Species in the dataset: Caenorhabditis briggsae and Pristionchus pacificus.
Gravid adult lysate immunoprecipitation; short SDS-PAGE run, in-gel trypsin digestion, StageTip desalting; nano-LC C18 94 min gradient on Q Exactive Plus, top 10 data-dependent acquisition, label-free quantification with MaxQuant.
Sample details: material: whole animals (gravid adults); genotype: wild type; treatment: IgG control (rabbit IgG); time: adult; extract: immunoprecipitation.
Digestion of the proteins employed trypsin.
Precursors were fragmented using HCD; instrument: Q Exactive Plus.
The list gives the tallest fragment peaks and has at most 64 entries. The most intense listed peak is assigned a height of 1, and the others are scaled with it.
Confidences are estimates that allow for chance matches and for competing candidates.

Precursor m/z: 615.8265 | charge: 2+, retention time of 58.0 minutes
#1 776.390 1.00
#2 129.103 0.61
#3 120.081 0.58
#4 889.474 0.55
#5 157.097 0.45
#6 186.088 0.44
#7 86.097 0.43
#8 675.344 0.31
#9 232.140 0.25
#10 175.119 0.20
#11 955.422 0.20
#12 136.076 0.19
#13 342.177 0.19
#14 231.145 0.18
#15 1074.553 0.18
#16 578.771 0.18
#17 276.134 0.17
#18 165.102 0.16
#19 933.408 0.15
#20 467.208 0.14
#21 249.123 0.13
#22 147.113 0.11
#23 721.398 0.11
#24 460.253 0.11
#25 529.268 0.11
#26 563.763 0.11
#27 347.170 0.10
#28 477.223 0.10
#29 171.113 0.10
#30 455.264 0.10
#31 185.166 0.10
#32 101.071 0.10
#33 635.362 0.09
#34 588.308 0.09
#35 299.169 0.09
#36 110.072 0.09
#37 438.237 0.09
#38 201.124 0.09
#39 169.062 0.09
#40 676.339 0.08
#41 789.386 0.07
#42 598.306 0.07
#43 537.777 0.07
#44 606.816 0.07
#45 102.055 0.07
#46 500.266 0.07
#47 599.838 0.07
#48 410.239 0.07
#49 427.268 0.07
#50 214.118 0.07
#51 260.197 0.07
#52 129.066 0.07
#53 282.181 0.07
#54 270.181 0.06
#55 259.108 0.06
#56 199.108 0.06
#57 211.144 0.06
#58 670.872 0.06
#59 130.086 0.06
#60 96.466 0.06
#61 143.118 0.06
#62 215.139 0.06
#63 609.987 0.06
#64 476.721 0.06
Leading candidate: GVGQITSQLN[+0.9840]GR, probability 99%
Precursor error: +1.7 ppm; Share of listed intensity explained: 57%; Species: Pristionchus pacificus; Precursor neutral mass: 1229.638 Da; Stretches of unproven order: G1-V2
Matched peaks: y1 at 175.119, y2 at 232.140, y3 at 347.170, y4 at 460.253, y5 at 588.308, y6 at 675.344, y7 at 776.390, y8 at 889.474, y10 at 1074.553, y10++ at 537.777, b2 at 157.097, b3 at 214.118, b4 at 342.177, b5 at 455.264, y9-H2O++ at 500.266, y10-NH3++ at 529.268, b5-NH3 at 438.237, a2 at 129.103, a5 at 427.268, parent-H2O++ at 606.816, internal-GQ at 186.088, internal-IT at 215.139, internal-GQI at 299.169, Imm-L/I at 86.097, Imm-Q at 101.071